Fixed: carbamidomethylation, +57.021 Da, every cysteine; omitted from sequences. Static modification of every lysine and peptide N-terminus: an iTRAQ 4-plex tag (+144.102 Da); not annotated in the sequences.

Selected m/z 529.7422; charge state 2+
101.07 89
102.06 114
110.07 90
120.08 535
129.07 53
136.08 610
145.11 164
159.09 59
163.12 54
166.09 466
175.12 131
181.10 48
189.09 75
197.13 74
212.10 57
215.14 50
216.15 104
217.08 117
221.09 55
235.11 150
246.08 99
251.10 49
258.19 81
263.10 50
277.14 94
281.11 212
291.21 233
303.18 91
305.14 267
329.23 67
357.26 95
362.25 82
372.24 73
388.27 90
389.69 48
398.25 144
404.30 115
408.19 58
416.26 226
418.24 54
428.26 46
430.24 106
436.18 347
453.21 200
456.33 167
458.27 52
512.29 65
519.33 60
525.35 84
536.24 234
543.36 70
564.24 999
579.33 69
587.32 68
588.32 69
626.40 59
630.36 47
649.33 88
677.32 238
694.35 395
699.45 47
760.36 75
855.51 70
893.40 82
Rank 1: CMQLTDF (almost certain)
Modified residues: only the fixed ones
Elemental formula: C42[13C]3H71N10[15N]O14S2
Share of listed intensity explained: 48%
Cleavages seen: 6 of 6
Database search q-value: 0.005
Marked peaks:
b3: 564.24
F immonium: 120.08
y1: 166.09
b2: 436.18
b1: 305.14
b4: 677.32
a3: 536.24
y2: 281.11
cleaved tag: 145.11
internal-TD: 217.08
a1: 277.14
Q immonium: 101.07
a4: 649.33
b6: 893.40
internal-TD-28: 189.09
b5-18: 760.36
internal-LT-18: 197.13
a2: 408.19
y2-18: 263.10
internal-LT: 215.14

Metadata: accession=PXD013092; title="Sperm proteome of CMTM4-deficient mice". Sample organism: Mus musculus. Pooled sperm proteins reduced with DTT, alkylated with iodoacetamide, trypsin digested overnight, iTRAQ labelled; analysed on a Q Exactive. The sample: material: sperm; itraq mix: Cmtm4 knockout and wild type. The digesting enzyme was trypsin. Data were collected on Q Exactive.